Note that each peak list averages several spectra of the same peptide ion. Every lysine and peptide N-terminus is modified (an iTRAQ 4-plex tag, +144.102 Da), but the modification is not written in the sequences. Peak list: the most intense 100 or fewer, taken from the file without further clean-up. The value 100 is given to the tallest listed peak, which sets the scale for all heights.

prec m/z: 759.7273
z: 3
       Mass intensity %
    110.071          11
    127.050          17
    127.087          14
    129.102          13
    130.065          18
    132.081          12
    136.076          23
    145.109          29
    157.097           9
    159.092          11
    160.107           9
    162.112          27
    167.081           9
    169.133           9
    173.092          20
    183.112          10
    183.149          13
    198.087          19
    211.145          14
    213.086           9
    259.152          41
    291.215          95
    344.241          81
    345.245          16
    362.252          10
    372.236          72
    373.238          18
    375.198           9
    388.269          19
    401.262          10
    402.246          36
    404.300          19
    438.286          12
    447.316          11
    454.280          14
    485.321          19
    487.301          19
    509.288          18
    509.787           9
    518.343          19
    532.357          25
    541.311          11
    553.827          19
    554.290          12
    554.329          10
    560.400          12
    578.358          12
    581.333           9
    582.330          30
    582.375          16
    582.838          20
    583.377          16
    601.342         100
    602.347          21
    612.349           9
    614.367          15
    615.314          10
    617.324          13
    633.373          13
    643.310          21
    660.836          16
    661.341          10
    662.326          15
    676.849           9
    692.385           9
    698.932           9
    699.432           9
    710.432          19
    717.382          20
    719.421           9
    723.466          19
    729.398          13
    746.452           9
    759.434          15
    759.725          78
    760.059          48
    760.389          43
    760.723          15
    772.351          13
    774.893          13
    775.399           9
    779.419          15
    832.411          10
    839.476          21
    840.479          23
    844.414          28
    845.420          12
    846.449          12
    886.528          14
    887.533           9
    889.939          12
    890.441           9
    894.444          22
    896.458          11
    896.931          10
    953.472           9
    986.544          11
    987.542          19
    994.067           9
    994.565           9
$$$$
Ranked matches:
1. NLIEDDLSSEMYYIKR (firm, 99%)
Mods: only the fixed ones
Molecular formula: C95[13C]6H161N23[15N]2O32S
Matched intensity: 40%
Bonds covered: 13 of 15
Order taken from the database: S9-E10, K15-R16
Fragment matches:
344.24	a2
759.73	p 3+
372.24	b2
760.06	p 3+ isotope
760.39	p 3+ 2nd isotope
259.15	b1
145.11	tag ion
844.41	b6
136.08	Imm-Y
717.38	y10 2+
485.32	b3
723.47	y4
509.29	y6 2+
373.24	b2 isotope
660.84	y9 2+
345.25	a2 isotope
614.37	b4
760.72	p 3+ 3rd isotope
886.53	y5
729.40	b5
617.32	y8 2+
774.89	y11 2+
560.40	y3
845.42	b6 isotope
447.32	y2
896.93	y13 2+
832.41	y12 2+
661.34	y9 2+ isotope
953.47	y14 2+
775.40	y11 2+ isotope
887.53	y5 isotope
509.79	y6 2+ isotope

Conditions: The sample analysed here came from Plasmodium falciparum. Spectra were acquired by HCD fragmentation.